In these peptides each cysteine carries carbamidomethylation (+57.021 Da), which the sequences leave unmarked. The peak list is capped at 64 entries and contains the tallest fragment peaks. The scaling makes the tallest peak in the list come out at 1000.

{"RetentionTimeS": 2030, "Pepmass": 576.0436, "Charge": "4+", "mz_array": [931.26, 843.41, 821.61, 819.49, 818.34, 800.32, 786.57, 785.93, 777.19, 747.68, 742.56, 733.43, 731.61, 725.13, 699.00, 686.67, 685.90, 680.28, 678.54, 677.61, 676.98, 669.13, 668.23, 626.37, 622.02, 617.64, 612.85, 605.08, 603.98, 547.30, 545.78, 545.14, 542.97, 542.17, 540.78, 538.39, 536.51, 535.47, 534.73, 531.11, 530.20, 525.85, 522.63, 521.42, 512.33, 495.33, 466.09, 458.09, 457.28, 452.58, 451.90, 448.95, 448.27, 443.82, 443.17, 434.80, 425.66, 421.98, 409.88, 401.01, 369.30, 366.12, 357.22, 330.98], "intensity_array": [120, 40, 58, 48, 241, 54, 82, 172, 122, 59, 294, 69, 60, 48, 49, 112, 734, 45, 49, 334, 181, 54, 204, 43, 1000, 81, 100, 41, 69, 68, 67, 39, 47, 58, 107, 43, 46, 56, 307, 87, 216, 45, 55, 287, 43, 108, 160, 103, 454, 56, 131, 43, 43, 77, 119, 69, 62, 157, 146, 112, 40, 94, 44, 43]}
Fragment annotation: 843.41 (y6); 534.73 (y8(2+) +PQ); 622.02 (y10(2+) +SS); 685.90 (y11(2+) +Q); 742.56 (y12(2+) +L); 785.93 (y13(2+) +S); 821.61 (y14(2+) +A); 366.12 (b6(2+)); 818.34 (b7 +S); 409.88 (b7(2+)); 530.20 (b9(2+) +LQ); 617.64 (b11(2+) +SS); 676.98 (y11-H2O(2+)); 521.42 (b9-H2O(2+)); 495.33 (b4-H2O or y12(3+)); 819.49 (b7 isotope)
Possible sequences:
* IRENM[Oxidation]ASLQSSPQHQE[Methyl]LFR	75%

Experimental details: Sampled organism(s): Mus musculus. Sample conditions: material: heart ventricle lysate. Digestion enzyme: trypsin. Measured on LTQ Orbitrap Discovery (CID). The fragment scans are low resolution (about ±0.5 m/z).